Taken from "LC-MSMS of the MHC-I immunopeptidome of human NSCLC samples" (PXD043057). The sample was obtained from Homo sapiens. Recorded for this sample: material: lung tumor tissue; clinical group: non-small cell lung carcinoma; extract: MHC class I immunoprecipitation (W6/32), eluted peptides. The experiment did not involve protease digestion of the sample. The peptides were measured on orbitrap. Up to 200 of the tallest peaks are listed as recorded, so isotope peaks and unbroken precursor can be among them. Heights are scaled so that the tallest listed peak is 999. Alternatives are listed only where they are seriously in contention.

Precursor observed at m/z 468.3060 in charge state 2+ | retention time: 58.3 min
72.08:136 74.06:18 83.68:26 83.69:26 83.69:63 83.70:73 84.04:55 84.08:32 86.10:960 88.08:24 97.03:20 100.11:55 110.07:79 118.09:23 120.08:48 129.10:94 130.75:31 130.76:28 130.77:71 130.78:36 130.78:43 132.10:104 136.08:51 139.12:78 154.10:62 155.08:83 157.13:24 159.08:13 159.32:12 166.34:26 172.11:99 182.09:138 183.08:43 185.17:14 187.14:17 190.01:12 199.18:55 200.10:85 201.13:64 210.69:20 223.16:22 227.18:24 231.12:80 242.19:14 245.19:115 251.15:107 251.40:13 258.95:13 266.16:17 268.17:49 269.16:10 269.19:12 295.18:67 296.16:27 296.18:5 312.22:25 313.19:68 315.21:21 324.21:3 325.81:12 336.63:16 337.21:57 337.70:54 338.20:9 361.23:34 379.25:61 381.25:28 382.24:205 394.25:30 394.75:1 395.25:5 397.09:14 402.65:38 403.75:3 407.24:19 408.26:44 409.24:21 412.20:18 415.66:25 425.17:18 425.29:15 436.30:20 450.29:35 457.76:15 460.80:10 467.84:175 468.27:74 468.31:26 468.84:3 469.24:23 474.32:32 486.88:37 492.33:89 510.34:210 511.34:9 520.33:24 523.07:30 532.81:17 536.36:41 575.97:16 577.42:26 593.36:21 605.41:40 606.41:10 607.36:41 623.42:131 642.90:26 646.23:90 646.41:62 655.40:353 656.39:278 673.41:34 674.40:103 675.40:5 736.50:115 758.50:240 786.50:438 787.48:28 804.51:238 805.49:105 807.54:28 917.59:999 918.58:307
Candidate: QALLKHLL
Confidence in the match: 85%
Alternatives: QAIIKHLL, 5%; QAILKHLL, 5%
These differ only by I and L, which have the same mass.
Modifications: none
Elemental formula: C44H78N12O10
Mass error: +1.1 ppm
Explained intensity: 45%
Bond coverage: 7 of 7
Measured neutral mass: 934.597 Da
Residues whose order the peaks leave open: none
Labelled peaks for the leading candidate: 84.04 -> imm(Q-NH3), 84.08 -> imm(K-NH3), 86.10 -> imm(L/I), 110.07 -> imm(H), 132.10 -> y1, 172.11 -> a2, 182.09 -> b2-H2O, 183.08 -> b2-NH3, 200.10 -> b2, 223.16 -> internal HL-CO, 227.18 -> y2-H2O, 242.19 -> internal LK, 245.19 -> y2, 251.15 -> internal HL, 266.16 -> internal KH, 295.18 -> b3-H2O, 296.16 -> b3-NH3, 296.18 -> b3-H2O+i, 312.22 -> y5²⁺, 313.19 -> b3, 337.21 -> b6-H2O²⁺, 337.70 -> b6-NH3²⁺, 338.20 -> b6-NH3²⁺+i, 379.25 -> internal LKH, 382.24 -> y3, 408.26 -> b4-H2O, 409.24 -> b4-NH3, 468.31 -> precursor²⁺, 492.33 -> y4-H2O, 510.34 -> y4, 511.34 -> y4+i, 536.36 -> b5-H2O, 623.42 -> y5, 673.41 -> b6-H2O, 674.40 -> b6-NH3, 675.40 -> b6-NH3+i, 736.50 -> y6, 786.50 -> b7-H2O, 787.48 -> b7-NH3, 804.51 -> b7, 807.54 -> y7